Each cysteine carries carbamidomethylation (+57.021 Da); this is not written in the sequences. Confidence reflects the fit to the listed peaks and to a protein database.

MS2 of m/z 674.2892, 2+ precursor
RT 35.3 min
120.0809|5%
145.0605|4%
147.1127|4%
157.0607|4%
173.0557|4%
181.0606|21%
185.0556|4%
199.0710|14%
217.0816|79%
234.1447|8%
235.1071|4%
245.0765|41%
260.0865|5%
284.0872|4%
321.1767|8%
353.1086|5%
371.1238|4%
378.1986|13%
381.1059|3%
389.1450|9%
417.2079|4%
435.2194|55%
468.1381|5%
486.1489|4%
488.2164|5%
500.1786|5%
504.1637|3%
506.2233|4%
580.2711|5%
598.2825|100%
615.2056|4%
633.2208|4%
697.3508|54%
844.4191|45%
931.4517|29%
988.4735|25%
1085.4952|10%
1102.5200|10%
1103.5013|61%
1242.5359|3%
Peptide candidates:
* DEN[Deamidated]GSFVYGGSSK (prob. 0.99)
Modified residues: deamidation on N3; Formula: C57H82N14O24; Precursor mass error: +0.9 ppm; Cleavages seen: 11 of 12
Annotation:
120.0809|5% <F immonium>
145.0605|4% <int. GS>
147.1127|4% <y(1)>
157.0607|4% <?>
173.0557|4% <int. N[Deamidated]G>
181.0606|21% <?>
185.0556|4% <?>
199.0710|14% <?>
217.0816|79% <a(2)>
234.1447|8% <y(2)>
235.1071|4% <int. SF>
245.0765|41% <b(2)>
260.0865|5% <int. N[Deamidated]GS>
284.0872|4% <?>
321.1767|8% <y(3)>
353.1086|5% <?>
371.1238|4% <?>
378.1986|13% <y(4)>
381.1059|3% <?>
389.1450|9% <?>
417.2079|4% <y(5)-H2O>
435.2194|55% <y(5)>
468.1381|5% <?>
486.1489|4% <b(5)-H2O>
488.2164|5% <?>
500.1786|5% <?>
504.1637|3% <?>
506.2233|4% <?>
580.2711|5% <y(6)-H2O>
598.2825|100% <y(6)>
615.2056|4% <?>
633.2208|4% <b(6)-H2O>
697.3508|54% <y(7)>
844.4191|45% <y(8)>
931.4517|29% <y(9)>
988.4735|25% <y(10)>
1085.4952|10% <y(11)-H2O>
1102.5200|10% <?>
1103.5013|61% <y(11)>
1242.5359|3% <?>

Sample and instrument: The sample comes from Homo sapiens. The proteins underwent trypsin digestion. Fragmentation | HCD.